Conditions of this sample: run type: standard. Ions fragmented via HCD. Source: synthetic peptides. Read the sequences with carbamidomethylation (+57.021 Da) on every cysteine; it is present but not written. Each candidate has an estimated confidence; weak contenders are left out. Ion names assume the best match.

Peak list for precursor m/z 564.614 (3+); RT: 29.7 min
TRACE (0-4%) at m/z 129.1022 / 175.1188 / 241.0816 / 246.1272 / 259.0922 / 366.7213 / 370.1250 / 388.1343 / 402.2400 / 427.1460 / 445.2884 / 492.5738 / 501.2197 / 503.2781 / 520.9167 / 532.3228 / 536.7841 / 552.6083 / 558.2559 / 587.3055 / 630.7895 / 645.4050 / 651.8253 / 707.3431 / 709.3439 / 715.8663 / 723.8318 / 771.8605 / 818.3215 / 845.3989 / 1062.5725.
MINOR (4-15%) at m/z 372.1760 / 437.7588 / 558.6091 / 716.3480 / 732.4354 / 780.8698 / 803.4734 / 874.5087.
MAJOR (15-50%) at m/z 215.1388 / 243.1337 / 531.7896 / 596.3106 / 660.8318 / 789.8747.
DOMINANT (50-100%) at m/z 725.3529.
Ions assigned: y14^2 (725.3529); b2 (243.1337); y15^2 (789.8747); a2 (215.1388); y13^2 (660.8318); y11^2 (531.7896); y12^2 (596.3106); y14-H2O^2 (716.3480); p-H2O^3 (558.6091); y15-H2O^2 (780.8698); y9^2 (437.7588); y7 (732.4354); b3 (372.1760); y9 (874.5087); y8 (803.4734); y13-H2O^2 (651.8253); y5 (532.3228); int(EE) (259.0922); int(EE-H2O) (241.0816); y8^2 (402.2400); y12-H2O^2 (587.3055); y6 (645.4050); y10^2 (503.2781); b4 (501.2197); y7^2 (366.7213); int(EEE) (388.1343); y4 (445.2884); y11 (1062.5725); int(EEE-H2O) (370.1250); y1 (175.1188); b7 (818.3215)
Best candidate: LEEEEGMAASLSAAKR
ID confidence: confident
Competing matches: -
Mods: none
Theoretical neutral mass: 1690.8196 Da
Matched intensity: 93%
Bonds covered: 13 of 15
Neutral mass: 1690.820 Da